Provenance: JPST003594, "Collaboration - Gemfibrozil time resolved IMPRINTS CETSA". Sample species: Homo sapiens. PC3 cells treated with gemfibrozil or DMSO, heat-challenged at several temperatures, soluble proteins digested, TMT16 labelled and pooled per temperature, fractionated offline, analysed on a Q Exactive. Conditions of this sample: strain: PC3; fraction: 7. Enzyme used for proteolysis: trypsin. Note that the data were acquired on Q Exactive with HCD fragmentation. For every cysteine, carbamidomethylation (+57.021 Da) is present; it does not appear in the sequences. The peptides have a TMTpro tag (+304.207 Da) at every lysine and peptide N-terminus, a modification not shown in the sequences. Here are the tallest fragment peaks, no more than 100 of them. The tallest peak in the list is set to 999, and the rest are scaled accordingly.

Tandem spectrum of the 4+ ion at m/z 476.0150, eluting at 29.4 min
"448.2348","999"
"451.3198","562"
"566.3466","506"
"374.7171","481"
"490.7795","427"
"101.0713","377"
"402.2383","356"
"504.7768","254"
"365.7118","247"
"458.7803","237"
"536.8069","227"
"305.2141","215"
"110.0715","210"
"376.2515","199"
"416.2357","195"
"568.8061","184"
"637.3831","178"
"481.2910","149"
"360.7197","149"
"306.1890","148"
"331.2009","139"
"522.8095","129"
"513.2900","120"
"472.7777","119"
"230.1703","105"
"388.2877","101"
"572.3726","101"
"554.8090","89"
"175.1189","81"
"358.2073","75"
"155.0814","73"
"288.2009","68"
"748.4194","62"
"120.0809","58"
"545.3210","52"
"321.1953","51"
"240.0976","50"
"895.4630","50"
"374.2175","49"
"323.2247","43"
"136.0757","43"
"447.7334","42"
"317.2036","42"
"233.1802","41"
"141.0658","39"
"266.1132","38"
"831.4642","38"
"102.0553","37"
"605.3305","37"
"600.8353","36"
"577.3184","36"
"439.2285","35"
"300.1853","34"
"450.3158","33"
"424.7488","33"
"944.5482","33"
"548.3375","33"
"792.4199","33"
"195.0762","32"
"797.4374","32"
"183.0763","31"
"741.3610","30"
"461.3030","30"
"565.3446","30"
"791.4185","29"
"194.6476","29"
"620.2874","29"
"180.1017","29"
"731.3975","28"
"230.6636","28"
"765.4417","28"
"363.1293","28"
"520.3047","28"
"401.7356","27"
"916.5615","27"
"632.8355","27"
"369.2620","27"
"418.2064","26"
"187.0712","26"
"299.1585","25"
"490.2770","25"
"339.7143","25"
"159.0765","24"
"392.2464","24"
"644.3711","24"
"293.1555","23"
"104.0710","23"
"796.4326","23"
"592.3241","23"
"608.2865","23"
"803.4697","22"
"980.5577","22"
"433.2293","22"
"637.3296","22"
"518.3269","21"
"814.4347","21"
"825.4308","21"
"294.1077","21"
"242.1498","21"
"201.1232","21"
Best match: RAESM(ox)LQQADK
Estimated probability: 99%
Monoisotopic mass: 1900.0333 Da; Precursor error: -1.3 ppm; Intensity explained: 48%; Bond coverage: 8 of 10; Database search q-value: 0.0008; From protein: Plastin-3 (PLS3, P13797)
Peak assignments: y1+ at 451.32, y2+ at 566.35, y3+ at 637.38, y4+ at 765.44, y7++ at 577.32, b3++ at 331.20, b4++ at 374.72, b5+ at 895.46, b5++ at 448.23, b6++ at 504.78, b7++ at 568.81, b8++ at 632.84, y2-H2O+ at 548.34, y4-H2O++ at 374.22, b3-NH3+ at 644.37, b4-NH3+ at 731.40, b4-H2O++ at 365.71, b5-CH4SO+ at 831.46, b5-H2O++ at 439.23, b6-CH4SO+ at 944.55, AD-CO internal at 159.08, AD internal at 187.07, LQ internal at 242.15, imm Q at 101.07, imm E at 102.06, whole tag at 305.21